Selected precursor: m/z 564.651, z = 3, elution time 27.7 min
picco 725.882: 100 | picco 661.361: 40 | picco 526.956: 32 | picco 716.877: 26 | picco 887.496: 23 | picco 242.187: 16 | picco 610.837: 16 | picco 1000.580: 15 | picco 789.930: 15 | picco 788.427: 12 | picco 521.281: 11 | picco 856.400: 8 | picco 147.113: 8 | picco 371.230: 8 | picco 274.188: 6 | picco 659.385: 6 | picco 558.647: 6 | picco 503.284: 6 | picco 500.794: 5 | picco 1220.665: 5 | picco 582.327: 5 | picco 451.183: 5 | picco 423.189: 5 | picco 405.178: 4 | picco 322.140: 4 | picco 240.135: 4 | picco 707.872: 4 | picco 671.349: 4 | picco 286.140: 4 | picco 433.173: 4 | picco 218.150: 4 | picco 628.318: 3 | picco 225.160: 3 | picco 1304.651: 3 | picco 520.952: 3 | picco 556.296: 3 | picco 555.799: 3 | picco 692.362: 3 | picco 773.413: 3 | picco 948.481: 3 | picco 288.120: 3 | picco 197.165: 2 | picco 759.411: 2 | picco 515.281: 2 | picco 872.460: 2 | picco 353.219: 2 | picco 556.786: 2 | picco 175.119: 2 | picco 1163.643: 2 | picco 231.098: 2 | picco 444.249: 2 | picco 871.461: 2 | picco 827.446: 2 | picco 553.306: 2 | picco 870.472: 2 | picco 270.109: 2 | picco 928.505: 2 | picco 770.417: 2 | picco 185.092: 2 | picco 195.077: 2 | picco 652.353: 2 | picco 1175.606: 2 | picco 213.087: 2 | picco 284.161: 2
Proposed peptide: LKETGYIVERPSTAK (prob. 0.99)
Molecular formula: C75H126N20O24 | Theoretical neutral mass: 1690.9254 Da | Explained intensity: 80% | Cleavages seen: 12 of 14 | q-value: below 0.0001 | Neutral mass: 1690.931 Da | Residues whose order the peaks leave open: P11-T13
Fragment ions:
picco 725.882: 100 [y_13²⁺] | picco 661.361: 40 [y_12²⁺] | picco 526.956: 32 [y_14³⁺] | picco 716.877: 26 [y_13-H2O²⁺] | picco 887.496: 23 [y_8] | picco 242.187: 16 [b_2] | picco 610.837: 16 [y_11²⁺] | picco 1000.580: 15 [y_9] | picco 789.930: 15 [y_14²⁺] | picco 788.427: 12 [y_7] | picco 521.281: 11 [none] | picco 856.400: 8 [none] | picco 147.113: 8 [y_1] | picco 371.230: 8 [b_3] | picco 274.188: 6 [none] | picco 659.385: 6 [y_6] | picco 558.647: 6 [parent-H2O³⁺] | picco 503.284: 6 [y_5] | picco 500.794: 5 [y_9²⁺] | picco 1220.665: 5 [y_11] | picco 582.327: 5 [y_10²⁺] | picco 451.183: 5 [internal ETGY] | picco 423.189: 5 [none] | picco 405.178: 4 [none] | picco 322.140: 4 [internal TGY] | picco 240.135: 4 [none] | picco 707.872: 4 [none] | picco 671.349: 4 [none] | picco 286.140: 4 [internal PST] | picco 433.173: 4 [none] | picco 218.150: 4 [y_2] | picco 628.318: 3 [none] | picco 225.160: 3 [b_2-NH3] | picco 1304.651: 3 [none] | picco 520.952: 3 [none] | picco 556.296: 3 [none] | picco 555.799: 3 [none] | picco 692.362: 3 [b_6] | picco 773.413: 3 [b_14²⁺] | picco 948.481: 3 [none] | picco 288.120: 3 [internal ETG] | picco 197.165: 2 [none] | picco 759.411: 2 [none] | picco 515.281: 2 [none] | picco 872.460: 2 [none] | picco 353.219: 2 [b_3-H2O] | picco 556.786: 2 [none] | picco 175.119: 2 [none] | picco 1163.643: 2 [y_10] | picco 231.098: 2 [internal ET] | picco 444.249: 2 [y_8²⁺] | picco 871.461: 2 [none] | picco 827.446: 2 [none] | picco 553.306: 2 [none] | picco 870.472: 2 [y_8-NH3] | picco 270.109: 2 [internal ETG-H2O] | picco 928.505: 2 [none] | picco 770.417: 2 [y_7-H2O] | picco 185.092: 2 [internal PS] | picco 195.077: 2 [none] | picco 652.353: 2 [y_12-H2O²⁺] | picco 1175.606: 2 [none] | picco 213.087: 2 [internal ET-H2O] | picco 284.161: 2 [none]

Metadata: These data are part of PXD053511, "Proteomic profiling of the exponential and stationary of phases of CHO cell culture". Sample species: Cricetulus griseus. Conditions of this sample: strain: CHO-K1GS (non-antibody producing); material: cell pellet; medium: CD FortiCHO with 4 mM L-glutamine; treatment: cycloheximide before harvest; dose: 100 µg/ml for 5 min; time: 96 h (exponential phase). The protein sample was treated with trypsin for digestion. The spectra come from Orbitrap Eclipse, and fragmentation was by HCD.